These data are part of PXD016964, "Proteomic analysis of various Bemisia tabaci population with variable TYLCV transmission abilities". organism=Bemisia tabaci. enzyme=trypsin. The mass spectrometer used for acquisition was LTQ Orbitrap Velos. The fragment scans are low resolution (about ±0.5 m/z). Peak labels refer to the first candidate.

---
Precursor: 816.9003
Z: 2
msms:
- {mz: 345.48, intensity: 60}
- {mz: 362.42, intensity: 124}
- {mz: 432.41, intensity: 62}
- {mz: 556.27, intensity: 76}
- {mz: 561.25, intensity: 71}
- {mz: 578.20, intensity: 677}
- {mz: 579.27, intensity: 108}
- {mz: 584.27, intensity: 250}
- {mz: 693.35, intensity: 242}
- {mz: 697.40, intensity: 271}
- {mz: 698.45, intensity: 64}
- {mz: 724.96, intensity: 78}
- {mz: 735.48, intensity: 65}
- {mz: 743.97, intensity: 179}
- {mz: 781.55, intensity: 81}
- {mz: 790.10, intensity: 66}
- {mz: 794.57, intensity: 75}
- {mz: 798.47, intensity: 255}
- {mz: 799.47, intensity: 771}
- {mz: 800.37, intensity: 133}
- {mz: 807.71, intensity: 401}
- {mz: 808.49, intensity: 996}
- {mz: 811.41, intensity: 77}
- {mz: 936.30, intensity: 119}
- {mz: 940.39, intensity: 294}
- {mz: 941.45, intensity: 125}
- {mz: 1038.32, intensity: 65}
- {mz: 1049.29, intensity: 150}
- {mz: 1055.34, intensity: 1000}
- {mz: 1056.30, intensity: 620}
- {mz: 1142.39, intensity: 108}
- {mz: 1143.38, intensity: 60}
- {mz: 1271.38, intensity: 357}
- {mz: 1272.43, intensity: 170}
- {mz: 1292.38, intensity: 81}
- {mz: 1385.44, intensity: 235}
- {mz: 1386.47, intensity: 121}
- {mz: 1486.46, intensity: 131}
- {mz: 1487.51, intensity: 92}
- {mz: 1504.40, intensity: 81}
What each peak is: 578.20 = y5 | 693.35 = y6 | 936.30 = y8 | 1049.29 = y9 | 1292.38 = y11 | 724.96 = y12++ | 781.55 = y13++ | 584.27 = b5 | 697.40 = b6 | 811.41 = b7 | 940.39 = b8 | 1055.34 = b9 | 1142.39 = b10 | 1271.38 = b11 | 1385.44 = b12 | 1486.46 = b13 | 743.97 = b13++ | 561.25 = y5-NH3 | 794.57 = b7-NH3 | 1038.32 = b9-NH3 | 556.27 = a5 | 807.71 = precursor-H2O++ | 579.27 = y5 M+1 | 698.45 = b6 M+1 | 941.45 = b8 M+1 | 1056.30 = b9 M+1 | 1143.38 = b10 M+1 | 1272.43 = b11 M+1 | 1386.47 = b12 M+1 | 1487.51 = b13 M+1
Interpretation: AIRNELNEDSENTK
Reliability: 90%
Theoretical neutral mass: 1631.7751 Da | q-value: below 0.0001 | Protein's organism: Bemisia tabaci | Neutral mass: 1631.786 Da